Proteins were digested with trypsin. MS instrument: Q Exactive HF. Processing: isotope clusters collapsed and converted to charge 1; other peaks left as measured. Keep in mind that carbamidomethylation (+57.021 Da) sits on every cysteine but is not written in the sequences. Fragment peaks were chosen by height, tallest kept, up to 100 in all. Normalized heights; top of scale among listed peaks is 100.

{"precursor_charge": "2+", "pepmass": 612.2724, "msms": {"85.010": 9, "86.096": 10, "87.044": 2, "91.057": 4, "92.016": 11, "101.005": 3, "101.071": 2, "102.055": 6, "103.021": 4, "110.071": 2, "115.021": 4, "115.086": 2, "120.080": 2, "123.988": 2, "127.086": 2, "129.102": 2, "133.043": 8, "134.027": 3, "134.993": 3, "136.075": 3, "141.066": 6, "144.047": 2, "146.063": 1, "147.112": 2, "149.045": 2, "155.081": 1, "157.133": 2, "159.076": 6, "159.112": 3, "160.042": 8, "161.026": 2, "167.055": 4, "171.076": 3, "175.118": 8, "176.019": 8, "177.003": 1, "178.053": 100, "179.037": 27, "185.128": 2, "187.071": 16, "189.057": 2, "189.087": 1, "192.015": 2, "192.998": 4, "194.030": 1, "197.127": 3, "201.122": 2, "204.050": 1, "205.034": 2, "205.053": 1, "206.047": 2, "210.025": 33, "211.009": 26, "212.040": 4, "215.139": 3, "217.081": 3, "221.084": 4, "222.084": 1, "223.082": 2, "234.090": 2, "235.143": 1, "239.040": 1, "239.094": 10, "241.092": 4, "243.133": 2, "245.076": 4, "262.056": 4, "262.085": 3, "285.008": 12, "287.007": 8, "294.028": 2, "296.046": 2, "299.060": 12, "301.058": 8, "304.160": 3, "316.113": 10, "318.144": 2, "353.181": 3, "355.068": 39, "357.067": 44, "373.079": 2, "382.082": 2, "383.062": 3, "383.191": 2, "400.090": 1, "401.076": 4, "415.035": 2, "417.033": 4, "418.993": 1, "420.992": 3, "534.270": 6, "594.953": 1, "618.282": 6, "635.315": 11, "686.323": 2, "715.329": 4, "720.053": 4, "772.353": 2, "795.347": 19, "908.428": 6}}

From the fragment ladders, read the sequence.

Neutral precursor mass: 1222.530 Da, from m/z 612.2724 at charge 2+.

y series from the C-terminal end, starting value H2O + H+ (19.018):
y1 175.118: +156.100 = R
y2 304.160: +129.042 = E
y4 534.270: +230.110 = a gap that fits E + T, or M + V (order open)
y5 635.315: +101.045 = T
y6 795.347: +160.032 = C(+57.02)
y7 908.428: +113.081 = L/I
The last y ion falls 315.11 short of MH+, which corresponds to a gap that fits E + W (order open)

b-ion ladder, read starting at the N-terminus, from a single proton (1.007):
b ion 187.071: +186.064 = a gap that fits W, or A + D, or E + G (order open)
b ion 316.113: +129.042 = E

Reading, N- to C-terminus: <186.064>ELCT<230.110>ER (unresolved stretches are given as masses). L = Leu or Ile.

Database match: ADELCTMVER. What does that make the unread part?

- AD: calculated 186.064, observed 186.064
- MV: calculated 230.109, observed 230.110
Whole peptide: calculated 1222.532 Da, measured 1222.530.

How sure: 99%
Interpreted peaks: 86.096 -> Imm-L/I, 102.055 -> Imm-E, 133.043 -> Imm-C(cam), 159.076 -> a2+, 175.118 -> y1+, 187.071 -> b2+, 304.160 -> y2+, 316.113 -> b3+, 534.270 -> y4+, 635.315 -> y5+, 795.347 -> y6+, 908.428 -> y7+